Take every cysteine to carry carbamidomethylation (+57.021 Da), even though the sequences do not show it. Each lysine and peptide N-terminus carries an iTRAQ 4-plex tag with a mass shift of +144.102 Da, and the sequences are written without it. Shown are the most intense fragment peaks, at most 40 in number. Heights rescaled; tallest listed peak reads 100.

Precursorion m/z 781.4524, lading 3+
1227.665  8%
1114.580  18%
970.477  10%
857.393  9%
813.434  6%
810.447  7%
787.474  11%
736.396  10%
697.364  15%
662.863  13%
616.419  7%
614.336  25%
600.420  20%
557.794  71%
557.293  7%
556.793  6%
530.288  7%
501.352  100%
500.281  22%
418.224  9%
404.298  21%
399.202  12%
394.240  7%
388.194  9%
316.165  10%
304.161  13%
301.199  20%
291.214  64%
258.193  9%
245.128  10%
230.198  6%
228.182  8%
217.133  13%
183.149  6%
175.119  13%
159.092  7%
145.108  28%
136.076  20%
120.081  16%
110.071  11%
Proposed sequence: ICPKPDDLPFATVVPLK
P(correct): 99%
Modifications: only the fixed ones; Chemical formula: C101[13C]9H180N23[15N]3O27S; Calculated mass: 2341.3445 Da; Bonds covered: 12 of 16; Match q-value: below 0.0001; Protein: Beta-2-glycoprotein 1 (Apoh, Q01339); Taxon: Mus musculus; Neutral mass: 2341.335 Da
Interpreted peaks:
291.214	y1+ +K
404.298	y2+ +L
501.352	y3+ +P
600.420	y4+ +V
258.193	b1+ +I
418.224	b2+ +C
787.474	b4+ +PK
394.240	b4++
500.281	b6++ +PD
1114.580	b7+ +D
557.794	b7++
1227.665	b8+ +L
614.336	b8++
662.863	b9++ +P
736.396	b10++ +F
813.434	b12-H2O++
230.198	a1+
217.133	int. PF-CO
245.128	int. PF
316.165	int. PFA
530.288	int. CPK
697.364	int. PKPDD
810.447	int. PKPDDL
120.081	immonium F
145.108	cleaved tag

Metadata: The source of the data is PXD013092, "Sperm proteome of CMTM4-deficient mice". This one is from Mus musculus. Sample details: material: sperm; itraq mix: Cmtm4 knockout and wild type. The digesting enzyme was trypsin. Instrument = Q Exactive.